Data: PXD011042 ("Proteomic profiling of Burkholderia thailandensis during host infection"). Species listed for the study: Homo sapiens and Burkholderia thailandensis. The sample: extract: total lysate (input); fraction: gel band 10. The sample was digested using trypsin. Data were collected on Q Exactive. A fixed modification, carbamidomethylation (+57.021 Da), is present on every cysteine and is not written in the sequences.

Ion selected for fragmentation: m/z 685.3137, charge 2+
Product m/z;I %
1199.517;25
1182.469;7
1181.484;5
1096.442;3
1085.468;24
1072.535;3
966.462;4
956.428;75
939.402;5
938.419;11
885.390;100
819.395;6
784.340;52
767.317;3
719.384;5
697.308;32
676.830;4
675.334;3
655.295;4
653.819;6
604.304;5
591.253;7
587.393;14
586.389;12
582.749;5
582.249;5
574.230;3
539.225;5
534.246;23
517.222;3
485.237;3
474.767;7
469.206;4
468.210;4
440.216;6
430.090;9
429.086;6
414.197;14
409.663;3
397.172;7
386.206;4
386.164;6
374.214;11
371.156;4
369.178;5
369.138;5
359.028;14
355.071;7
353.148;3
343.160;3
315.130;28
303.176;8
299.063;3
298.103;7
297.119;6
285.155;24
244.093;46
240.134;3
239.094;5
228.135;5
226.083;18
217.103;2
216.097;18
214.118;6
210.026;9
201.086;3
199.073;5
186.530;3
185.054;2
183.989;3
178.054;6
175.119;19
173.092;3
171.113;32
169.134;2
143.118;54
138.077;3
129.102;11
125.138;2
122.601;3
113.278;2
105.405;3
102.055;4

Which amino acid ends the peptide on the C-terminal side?
Arginine, R.

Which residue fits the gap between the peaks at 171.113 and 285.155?
The distance between the peaks is 114.042, which fits the residue mass of asparagine (N), 114.043.

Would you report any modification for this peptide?
Negative.

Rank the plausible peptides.
AVNEATSYCAQR (very strong, 99%)

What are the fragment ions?
885.39,y7
956.43,y8
143.12,a2
784.34,y6
244.09,int. NE
697.31,y5
171.11,b2
315.13,int. NEA
1199.52,y10
1085.47,y9
285.16,b3
534.25,y4
175.12,y1
216.10,int. NE-CO
226.08,int. NE-H2O
414.20,b4
938.42,y8-H2O
374.21,y3
303.18,y2
591.25,y10-H2O(2+)
397.17,b4-NH3
214.12,int. VN
297.12,int. NEA-H2O
939.40,y8-NH3
386.21,a4
468.21,b5-NH3
102.06,immonium E
485.24,b5
201.09,int. EA
517.22,y4-NH3
767.32,y6-NH3
173.09,int. AT
343.16,int. VNE
217.10,int. NE-CO iso1

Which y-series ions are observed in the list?
y1, y2, y3, y4, y5, y6, y7, y8, y9 and y10.

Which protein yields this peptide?
Lipoprotein (C7S16_0262, A0AAW9D7B8, Burkholderia thailandensis), residues 45 to 56.

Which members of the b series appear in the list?
b2, b3, b4 and b5.